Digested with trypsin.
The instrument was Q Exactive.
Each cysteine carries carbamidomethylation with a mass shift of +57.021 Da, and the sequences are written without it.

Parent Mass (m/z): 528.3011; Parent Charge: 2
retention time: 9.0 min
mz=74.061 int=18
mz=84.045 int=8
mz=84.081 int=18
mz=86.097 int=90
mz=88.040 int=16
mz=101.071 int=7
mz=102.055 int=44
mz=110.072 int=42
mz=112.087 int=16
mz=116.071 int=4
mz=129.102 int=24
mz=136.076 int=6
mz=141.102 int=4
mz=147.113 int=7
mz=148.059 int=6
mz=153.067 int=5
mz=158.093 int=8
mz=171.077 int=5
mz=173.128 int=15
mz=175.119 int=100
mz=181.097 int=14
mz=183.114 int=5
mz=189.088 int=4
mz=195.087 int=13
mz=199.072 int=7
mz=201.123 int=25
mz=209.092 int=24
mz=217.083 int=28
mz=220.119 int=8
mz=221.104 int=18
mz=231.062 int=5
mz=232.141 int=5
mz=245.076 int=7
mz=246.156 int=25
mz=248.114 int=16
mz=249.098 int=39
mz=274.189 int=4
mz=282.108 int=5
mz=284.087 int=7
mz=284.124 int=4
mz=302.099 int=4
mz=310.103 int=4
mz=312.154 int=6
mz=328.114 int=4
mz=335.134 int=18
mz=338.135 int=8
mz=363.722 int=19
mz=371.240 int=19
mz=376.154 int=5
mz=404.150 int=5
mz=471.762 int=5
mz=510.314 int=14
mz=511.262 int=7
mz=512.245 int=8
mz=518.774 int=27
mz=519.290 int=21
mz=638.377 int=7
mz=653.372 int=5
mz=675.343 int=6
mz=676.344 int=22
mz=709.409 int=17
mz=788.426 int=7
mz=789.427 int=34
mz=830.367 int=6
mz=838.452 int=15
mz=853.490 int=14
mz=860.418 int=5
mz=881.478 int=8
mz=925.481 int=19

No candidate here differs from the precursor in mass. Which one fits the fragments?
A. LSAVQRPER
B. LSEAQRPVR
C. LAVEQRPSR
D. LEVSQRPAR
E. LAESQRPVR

Candidate B, LSEAQRPVR. b and y ions matched to peaks: 4 for A, 7 for B, 3 for C, 4 for D and 5 for E.

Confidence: 0.99
Annotation: 175.12 (y1); 274.19 (y2); 371.24 (y3); 363.72 (y6(2+)); 471.76 (y8(2+)); 201.12 (b2); 881.48 (b8); 158.09 (y1-NH3); 510.31 (y4-NH3); 638.38 (y5-NH3); 709.41 (y6-NH3); 838.45 (y7-NH3); 925.48 (y8-NH3); 183.11 (b2-H2O); 312.15 (b3-H2O); 173.13 (a2); 853.49 (a8); 84.05 (Imm-E-H2O); 86.10 (Imm-L/I); 101.07 (Imm-Q); 102.06 (Imm-E); 112.09 (Imm-R-NH3)